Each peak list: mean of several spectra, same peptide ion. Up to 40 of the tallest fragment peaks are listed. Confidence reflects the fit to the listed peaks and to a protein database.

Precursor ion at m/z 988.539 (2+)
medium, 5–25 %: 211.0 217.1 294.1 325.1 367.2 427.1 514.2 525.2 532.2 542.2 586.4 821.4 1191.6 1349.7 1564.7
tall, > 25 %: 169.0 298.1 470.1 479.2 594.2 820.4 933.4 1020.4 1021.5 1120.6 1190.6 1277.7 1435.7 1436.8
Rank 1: ALINESASAVSLLLDQGFK 0.99
PTMs: none
Chemical formula: C88H146N22O29
Theoretical neutral mass: 1975.0626 Da
Order not fixed by the main ion series: A1-I3, S6-A7, A9-V10, Q16-G17, F18-K19
Assigned peaks: 294.1 y2 | 298.1 b3 | 479.2 y4 | 594.2 y5 | 820.4 y7 | 821.4 y7 iso1 | 933.4 y8 | 1020.4 y9 | 1021.5 y9 iso1 | 1190.6 y11 | 1191.6 y11 iso1 | 1277.7 y12 | 1435.7 y14 | 1436.8 y14 iso1 | 1564.7 y15

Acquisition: Organism: Zea mays. Which fragmentation method? HCD. Fragment masses are of low resolution, good to about 0.5 m/z.